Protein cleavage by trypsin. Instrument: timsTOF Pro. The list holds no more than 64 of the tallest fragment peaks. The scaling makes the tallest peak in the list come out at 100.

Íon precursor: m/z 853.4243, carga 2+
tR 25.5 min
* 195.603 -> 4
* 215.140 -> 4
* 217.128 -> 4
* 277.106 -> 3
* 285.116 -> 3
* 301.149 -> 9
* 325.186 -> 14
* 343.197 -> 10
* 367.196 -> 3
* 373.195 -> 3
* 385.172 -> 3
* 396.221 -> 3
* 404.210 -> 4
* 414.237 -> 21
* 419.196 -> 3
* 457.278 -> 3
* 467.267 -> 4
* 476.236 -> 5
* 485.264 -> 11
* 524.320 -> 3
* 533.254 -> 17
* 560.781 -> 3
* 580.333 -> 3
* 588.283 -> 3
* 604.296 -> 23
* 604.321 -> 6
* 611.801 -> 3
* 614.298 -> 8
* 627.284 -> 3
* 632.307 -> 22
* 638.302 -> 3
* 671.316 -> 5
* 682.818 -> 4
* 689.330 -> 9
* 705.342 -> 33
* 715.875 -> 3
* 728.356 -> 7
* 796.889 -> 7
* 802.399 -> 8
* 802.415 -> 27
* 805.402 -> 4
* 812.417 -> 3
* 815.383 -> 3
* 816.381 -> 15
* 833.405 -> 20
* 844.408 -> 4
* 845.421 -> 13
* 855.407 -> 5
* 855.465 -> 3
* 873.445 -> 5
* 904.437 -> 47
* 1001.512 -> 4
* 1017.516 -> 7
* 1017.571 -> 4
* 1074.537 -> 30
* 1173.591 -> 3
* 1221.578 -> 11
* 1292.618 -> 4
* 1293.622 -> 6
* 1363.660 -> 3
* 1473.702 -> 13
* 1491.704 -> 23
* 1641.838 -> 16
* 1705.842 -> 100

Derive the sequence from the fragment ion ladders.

The neutral mass calculated from the precursor m/z 853.4243 and charge 2+ is 1704.834 Da.

y ions in order from the C-terminus, measured from water plus a proton (19.018):
y ion 476.236: +457.218 = a stretch of undetermined residues
y ion 533.254: +57.018 = G
y ion 604.296: +71.042 = A
y ion 705.342: +101.046 = T
y ion 833.405: +128.063 = Q
y ion 904.437: +71.032 = A
y ion 1017.516: +113.079 = L/I
y ion 1074.537: +57.021 = G
y ion 1221.578: +147.041 = M(+15.99)
y ion 1292.618: +71.040 = A
y ion 1363.660: +71.042 = A
y ion 1491.704: +128.044 = Q
Delta (MH+ - last y): 214.14 = maybe L/I + T; order not shown

b-ion ladder, read starting at the N-terminus, from a single proton (1.007):
b2 215.140: +214.133 = maybe L/I + T; order not shown
b3 343.197: +128.057 = Q
b4 414.237: +71.040 = A
b5 485.264: +71.027 = A
b6 632.307: +147.043 = M(+15.99)
b7 689.330: +57.023 = G
b8 802.415: +113.085 = L/I
b9 873.445: +71.030 = A
b10 1001.512: +128.067 = Q
b12 1173.591: +172.079 = maybe A + T; order not shown

From these steps alone: {214.133}QAAM[+15.9949]GLAQTAG{457.218}. L stands for leucine or isoleucine, which have the same mass.

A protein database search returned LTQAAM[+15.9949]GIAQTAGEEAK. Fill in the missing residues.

214.133 Da is LT, whose residues add up to 214.132.
457.218 Da is EEAK, whose residues add up to 457.217.
Total: 1704.835 Da calculated, 1704.834 Da from the precursor.

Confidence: almost certain
Fragment annotation: y4 (476.236), y5 (533.254), y6 (604.296), y7 (705.342), y8 (833.405), y9 (904.437), y10 (1017.516), y11 (1074.537), y12 (1221.578), y13 (1292.618), y14 (1363.660), y15 (1491.704), y16(2+) (796.889), b2 (215.140), b3 (343.197), b4 (414.237), b5 (485.264), b6 (632.307), b7 (689.330), b8 (802.415), b9 (873.445), b10 (1001.512), b12 (1173.591), y8-H2O (815.383), y8-NH3 (816.381), y13-NH3(2+) (638.302), y15-H2O (1473.702), b3-H2O (325.186), b4-H2O (396.221), b5-H2O (467.267), b6-H2O (614.298), b7-H2O (671.316), a5 (457.278), parent-H2O(2+) (844.408), parent (1705.842), internal TQA (301.149), y13 13C (1293.622)